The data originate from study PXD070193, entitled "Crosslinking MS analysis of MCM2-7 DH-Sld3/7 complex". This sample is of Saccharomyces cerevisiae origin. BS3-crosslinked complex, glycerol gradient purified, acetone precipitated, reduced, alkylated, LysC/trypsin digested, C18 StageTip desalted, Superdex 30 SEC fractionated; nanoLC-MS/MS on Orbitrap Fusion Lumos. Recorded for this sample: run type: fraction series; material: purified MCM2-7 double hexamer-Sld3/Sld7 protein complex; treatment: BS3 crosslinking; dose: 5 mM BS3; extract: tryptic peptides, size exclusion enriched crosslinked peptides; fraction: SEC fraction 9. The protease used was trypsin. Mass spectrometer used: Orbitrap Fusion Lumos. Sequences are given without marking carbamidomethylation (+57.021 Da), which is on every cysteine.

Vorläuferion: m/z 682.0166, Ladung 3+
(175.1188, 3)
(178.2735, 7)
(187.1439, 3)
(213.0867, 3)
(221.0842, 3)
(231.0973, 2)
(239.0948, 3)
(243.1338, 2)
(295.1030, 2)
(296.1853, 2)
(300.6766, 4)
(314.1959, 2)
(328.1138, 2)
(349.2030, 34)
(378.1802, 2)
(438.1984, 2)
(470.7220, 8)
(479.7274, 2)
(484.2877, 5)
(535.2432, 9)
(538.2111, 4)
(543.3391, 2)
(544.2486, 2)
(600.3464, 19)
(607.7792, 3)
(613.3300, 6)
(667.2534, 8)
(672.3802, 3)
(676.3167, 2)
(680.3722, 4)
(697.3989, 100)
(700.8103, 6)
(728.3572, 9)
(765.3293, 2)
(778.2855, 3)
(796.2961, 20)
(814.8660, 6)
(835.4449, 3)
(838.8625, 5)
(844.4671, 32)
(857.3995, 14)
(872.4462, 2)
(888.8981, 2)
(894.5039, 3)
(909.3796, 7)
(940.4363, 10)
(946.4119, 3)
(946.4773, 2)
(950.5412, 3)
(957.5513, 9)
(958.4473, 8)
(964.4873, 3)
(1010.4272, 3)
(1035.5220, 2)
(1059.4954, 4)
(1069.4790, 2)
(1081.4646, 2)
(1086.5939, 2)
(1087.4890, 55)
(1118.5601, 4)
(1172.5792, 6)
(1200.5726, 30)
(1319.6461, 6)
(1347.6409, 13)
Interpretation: REVVEDETELFPPNLTR, 0.99
Elemental formula: C89H142N24O31
Calculated monoisotopic mass: 2043.0273 Da
Matched intensity: 75%
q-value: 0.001
Cleavage: one end was not made by the enzyme
Residues whose order the peaks leave open: R1-V4, P13-T16
Fragment assignments:
(175.1188, 3) [y1]
(178.2735, 7) [?]
(187.1439, 3) [?]
(213.0867, 3) [int(ET-H2O)]
(221.0842, 3) [?]
(231.0973, 2) [int(ET)]
(239.0948, 3) [?]
(243.1338, 2) [int(EL)]
(295.1030, 2) [?]
(296.1853, 2) [?]
(300.6766, 4) [y5++]
(314.1959, 2) [?]
(328.1138, 2) [?]
(349.2030, 34) [y6++]
(378.1802, 2) [?]
(438.1984, 2) [?]
(470.7220, 8) [b8-H2O++]
(479.7274, 2) [b8++]
(484.2877, 5) [b4]
(535.2432, 9) [b9-H2O++]
(538.2111, 4) [?]
(543.3391, 2) [?]
(544.2486, 2) [b9++]
(600.3464, 19) [y5]
(607.7792, 3) [?]
(613.3300, 6) [b5]
(667.2534, 8) [?]
(672.3802, 3) [?]
(676.3167, 2) [?]
(680.3722, 4) [y6-NH3]
(697.3989, 100) [y6]
(700.8103, 6) [?]
(728.3572, 9) [b6]
(765.3293, 2) [?]
(778.2855, 3) [?]
(796.2961, 20) [?]
(814.8660, 6) [?]
(835.4449, 3) [?]
(838.8625, 5) [?]
(844.4671, 32) [y7]
(857.3995, 14) [b7]
(872.4462, 2) [?]
(888.8981, 2) [?]
(894.5039, 3) [?]
(909.3796, 7) [?]
(940.4363, 10) [b8-H2O]
(946.4119, 3) [?]
(946.4773, 2) [?]
(950.5412, 3) [?]
(957.5513, 9) [y8]
(958.4473, 8) [b8]
(964.4873, 3) [?]
(1010.4272, 3) [?]
(1035.5220, 2) [?]
(1059.4954, 4) [a9]
(1069.4790, 2) [b9-H2O]
(1081.4646, 2) [?]
(1086.5939, 2) [y9]
(1087.4890, 55) [b9]
(1118.5601, 4) [?]
(1172.5792, 6) [a10]
(1200.5726, 30) [b10]
(1319.6461, 6) [a11]
(1347.6409, 13) [b11]